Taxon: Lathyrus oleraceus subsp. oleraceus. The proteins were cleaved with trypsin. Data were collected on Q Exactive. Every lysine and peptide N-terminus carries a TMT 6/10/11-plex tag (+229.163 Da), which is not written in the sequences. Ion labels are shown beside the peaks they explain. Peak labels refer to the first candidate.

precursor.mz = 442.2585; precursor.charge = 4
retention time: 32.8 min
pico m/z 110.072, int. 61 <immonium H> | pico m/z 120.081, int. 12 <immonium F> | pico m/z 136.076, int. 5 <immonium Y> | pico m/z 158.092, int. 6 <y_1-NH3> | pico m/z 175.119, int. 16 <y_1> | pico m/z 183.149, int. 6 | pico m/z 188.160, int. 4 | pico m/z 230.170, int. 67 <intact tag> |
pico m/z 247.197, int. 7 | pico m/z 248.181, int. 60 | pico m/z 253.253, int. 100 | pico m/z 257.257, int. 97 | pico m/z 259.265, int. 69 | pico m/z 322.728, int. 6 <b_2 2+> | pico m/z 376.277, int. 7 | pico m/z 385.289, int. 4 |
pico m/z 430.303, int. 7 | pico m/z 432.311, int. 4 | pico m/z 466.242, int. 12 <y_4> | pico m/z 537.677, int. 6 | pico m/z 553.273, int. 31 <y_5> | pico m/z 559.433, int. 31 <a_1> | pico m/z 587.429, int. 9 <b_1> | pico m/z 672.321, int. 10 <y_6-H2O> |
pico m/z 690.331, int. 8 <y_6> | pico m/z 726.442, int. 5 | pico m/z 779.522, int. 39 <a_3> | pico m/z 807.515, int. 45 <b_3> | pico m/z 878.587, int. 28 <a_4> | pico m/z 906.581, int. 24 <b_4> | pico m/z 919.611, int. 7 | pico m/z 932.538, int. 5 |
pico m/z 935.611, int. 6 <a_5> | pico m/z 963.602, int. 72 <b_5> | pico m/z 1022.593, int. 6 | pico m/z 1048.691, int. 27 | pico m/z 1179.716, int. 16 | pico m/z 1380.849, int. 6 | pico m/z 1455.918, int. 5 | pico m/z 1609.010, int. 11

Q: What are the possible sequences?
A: KGYVGIHSSGFR (secure)

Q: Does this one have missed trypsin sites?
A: 1 skipped, after K1.

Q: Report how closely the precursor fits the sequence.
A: Calculation gives m/z 442.2583, hence an error of +0.5 ppm.

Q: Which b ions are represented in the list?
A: b1, b2, b3, b4 and b5.